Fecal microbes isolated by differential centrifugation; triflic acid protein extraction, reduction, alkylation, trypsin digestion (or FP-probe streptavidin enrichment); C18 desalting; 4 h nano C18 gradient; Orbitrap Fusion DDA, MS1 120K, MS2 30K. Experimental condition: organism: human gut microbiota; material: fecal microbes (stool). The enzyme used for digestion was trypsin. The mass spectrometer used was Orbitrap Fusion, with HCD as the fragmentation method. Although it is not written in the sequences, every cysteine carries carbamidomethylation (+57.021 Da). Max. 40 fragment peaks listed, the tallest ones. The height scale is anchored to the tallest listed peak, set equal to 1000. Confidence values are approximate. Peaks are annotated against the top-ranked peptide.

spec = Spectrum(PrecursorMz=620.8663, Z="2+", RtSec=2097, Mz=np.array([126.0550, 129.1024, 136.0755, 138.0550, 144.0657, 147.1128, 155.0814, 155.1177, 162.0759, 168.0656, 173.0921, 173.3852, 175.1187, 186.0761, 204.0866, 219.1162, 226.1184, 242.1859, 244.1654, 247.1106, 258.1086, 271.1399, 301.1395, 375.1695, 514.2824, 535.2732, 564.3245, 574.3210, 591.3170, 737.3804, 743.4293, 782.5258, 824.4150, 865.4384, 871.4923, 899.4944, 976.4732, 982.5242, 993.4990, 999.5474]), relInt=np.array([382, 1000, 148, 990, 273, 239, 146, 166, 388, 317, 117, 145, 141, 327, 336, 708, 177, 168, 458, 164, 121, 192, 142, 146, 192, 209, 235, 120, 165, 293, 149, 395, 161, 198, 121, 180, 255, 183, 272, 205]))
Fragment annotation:
y1 +K	147.1128
y2 +P	244.1654
y7	743.4293
y8 +Q	871.4923
y9 +Q	999.5474
y10++ +K	564.3245
b2 +IK	242.1859
y1-H2O	129.1024
y9-NH3	982.5242
Top candidate: IKQQGLDITPK (prob. 99%)
Elemental formula: C55H97N15O17
Theoretical neutral mass: 1239.7187 Da
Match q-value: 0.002
Measured neutral mass: 1239.718 Da
Stretches of unproven order: G5-T9